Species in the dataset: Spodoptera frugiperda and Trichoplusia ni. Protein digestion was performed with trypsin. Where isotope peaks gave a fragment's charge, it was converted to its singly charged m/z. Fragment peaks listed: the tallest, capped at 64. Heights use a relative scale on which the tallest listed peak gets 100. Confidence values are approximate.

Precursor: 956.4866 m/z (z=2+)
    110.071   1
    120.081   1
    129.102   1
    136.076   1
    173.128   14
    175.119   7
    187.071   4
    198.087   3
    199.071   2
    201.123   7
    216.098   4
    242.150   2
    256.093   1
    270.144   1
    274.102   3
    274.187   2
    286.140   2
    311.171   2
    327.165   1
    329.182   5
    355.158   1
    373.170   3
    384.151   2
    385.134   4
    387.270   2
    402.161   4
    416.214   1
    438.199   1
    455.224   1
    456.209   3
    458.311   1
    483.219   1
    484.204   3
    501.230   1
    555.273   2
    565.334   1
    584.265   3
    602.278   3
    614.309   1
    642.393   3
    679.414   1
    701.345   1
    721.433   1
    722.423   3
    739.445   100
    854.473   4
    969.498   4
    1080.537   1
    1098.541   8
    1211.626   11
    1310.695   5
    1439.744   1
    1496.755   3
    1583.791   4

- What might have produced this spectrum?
  SIQSGEVLEDDPPSALVR
Certainty: 99%

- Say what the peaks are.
  173.13 [a2], 175.12 [y1], 187.07 [int(GE)], 198.09 [int(QS-H2O)], 201.12 [b2], 216.10 [int(QS)], 242.15 [int(IQ)], 256.09 [int(SGE-H2O)], 274.10 [int(SGE)], 274.19 [y2], 286.14 [int(GEV)], 311.17 [b3-H2O], 329.18 [b3], 373.17 [int(SGEV)], 387.27 [y3], 402.16 [int(QSGE)], 416.21 [b4], 455.22 [b5-H2O], 456.21 [b5-NH3], 458.31 [y4], 565.33 [int(PPSALV)], 584.27 [b6-H2O], 602.28 [b6], 642.39 [y6], 701.35 [b7], 721.43 [y7-H2O], 722.42 [y7-NH3], 739.45 [y7], 854.47 [y8], 969.50 [y9], 1080.54 [y10-H2O], 1098.54 [y10], 1211.63 [y11], 1310.70 [y12], 1439.74 [y13], 1496.76 [y14], 1583.79 [y15]

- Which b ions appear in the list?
  b2, b3, b4, b6 and b7.

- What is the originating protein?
  ER membrane protein complex subunit 1 (LOC118269651, A0A9R0D5H1, Spodoptera frugiperda), residues 440 to 457; it is shared, with other genes numbering 1.